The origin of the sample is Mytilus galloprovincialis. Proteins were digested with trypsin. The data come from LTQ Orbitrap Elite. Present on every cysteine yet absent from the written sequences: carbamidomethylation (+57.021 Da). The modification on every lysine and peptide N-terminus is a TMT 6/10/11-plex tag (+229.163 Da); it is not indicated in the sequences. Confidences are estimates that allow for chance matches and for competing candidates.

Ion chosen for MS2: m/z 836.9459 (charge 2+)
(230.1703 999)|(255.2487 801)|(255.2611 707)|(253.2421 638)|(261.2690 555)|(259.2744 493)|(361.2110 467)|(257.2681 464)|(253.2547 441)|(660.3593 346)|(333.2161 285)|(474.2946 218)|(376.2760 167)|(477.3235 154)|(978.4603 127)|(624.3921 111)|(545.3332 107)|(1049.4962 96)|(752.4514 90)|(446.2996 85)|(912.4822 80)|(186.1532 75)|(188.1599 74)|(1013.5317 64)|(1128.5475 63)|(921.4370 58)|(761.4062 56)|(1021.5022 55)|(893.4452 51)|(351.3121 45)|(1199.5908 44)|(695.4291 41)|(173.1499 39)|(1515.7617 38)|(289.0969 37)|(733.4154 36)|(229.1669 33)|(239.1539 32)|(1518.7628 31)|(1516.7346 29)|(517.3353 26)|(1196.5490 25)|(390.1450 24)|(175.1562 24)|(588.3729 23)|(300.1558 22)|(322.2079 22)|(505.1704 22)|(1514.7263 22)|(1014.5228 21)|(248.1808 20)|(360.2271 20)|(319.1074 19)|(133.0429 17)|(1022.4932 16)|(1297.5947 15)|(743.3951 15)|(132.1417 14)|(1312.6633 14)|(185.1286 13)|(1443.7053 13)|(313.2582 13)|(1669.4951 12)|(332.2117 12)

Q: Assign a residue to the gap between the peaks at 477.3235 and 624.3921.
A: They sit 147.0686 apart, and that matches phenylalanine (F) (residue mass 147.0684).

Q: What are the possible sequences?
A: MLADTCGAFTK
Estimated confidence: 99%

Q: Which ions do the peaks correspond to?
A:
mz,ion
376.28,y(1)
477.32,y(2)
624.39,y(3)
695.43,y(4)
752.45,y(5)
912.48,y(6)
1013.53,y(7)
1128.55,y(8)
1199.59,y(9)
361.21,b(1)
474.29,b(2)
545.33,b(3)
660.36,b(4)
761.41,b(5)
921.44,b(6)
978.46,b(7)
1049.50,b(8)
743.40,b(5)-H2O
333.22,a(1)
446.30,a(2)
517.34,a(3)
733.42,a(5)
893.45,a(6)
1021.50,a(8)
289.10,int CGA
300.16,int LAD
319.11,int TCG
390.15,int TCGA
133.04,imm. C(cam)
230.17,whole tag

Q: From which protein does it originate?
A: Peroxiredoxin-5 (MGAL_10B088510, A0A8B6GKK6), residues 127 to 137.

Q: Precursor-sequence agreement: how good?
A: Against the calculated m/z of 836.9438, the error is +2.5 ppm.